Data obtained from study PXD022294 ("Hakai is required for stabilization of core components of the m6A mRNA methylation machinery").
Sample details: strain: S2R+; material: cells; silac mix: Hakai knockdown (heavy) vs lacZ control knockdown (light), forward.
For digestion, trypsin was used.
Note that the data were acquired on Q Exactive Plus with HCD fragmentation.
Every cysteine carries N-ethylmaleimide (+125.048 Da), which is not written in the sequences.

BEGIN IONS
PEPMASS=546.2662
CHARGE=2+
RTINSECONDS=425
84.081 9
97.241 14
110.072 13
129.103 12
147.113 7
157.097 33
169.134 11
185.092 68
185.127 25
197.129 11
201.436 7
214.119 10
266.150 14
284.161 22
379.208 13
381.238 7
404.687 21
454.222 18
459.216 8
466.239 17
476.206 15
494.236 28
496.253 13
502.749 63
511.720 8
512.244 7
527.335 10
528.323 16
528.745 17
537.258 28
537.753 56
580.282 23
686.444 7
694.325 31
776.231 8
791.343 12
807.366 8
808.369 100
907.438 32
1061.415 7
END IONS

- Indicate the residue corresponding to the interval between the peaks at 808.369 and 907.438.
  The spacing of 99.069 matches valine (V), whose residue mass is 99.068.

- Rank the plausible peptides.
  SPVNNNSGHR[Label:13C(6)15N(4)] (almost certain)

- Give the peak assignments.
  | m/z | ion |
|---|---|
| 110.072 | immonium H |
| 157.097 | a2 |
| 169.134 | internal-PV-CO |
| 185.092 | b2 |
| 185.127 | y1 |
| 197.129 | internal-PV |
| 214.119 | internal-VN |
| 266.150 | b3-H2O |
| 284.161 | b3 |
| 379.208 | y3 |
| 404.687 | y7++ |
| 454.222 | y8++ |
| 466.239 | y4 |
| 494.236 | b5-H2O |
| 502.749 | y9++ |
| 512.244 | b5 |
| 537.258 | p-H2O++ |
| 537.753 | p-NH3++ |
| 580.282 | y5 |
| 694.325 | y6 |
| 791.343 | y7-NH3 |
| 808.369 | y7 |
| 907.438 | y8 |

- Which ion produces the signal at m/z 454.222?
  m/z 454.222 is y8++: the last 8 residues (VNNNSGHR), charge 2+.

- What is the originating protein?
  NudC domain-containing protein 1 (HSP20, Q9VYT5), residues 161 to 170.

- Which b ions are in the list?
  b2, b3 and b5.

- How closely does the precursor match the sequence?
  A theoretical m/z of 546.2644 puts the error at +3.2 ppm.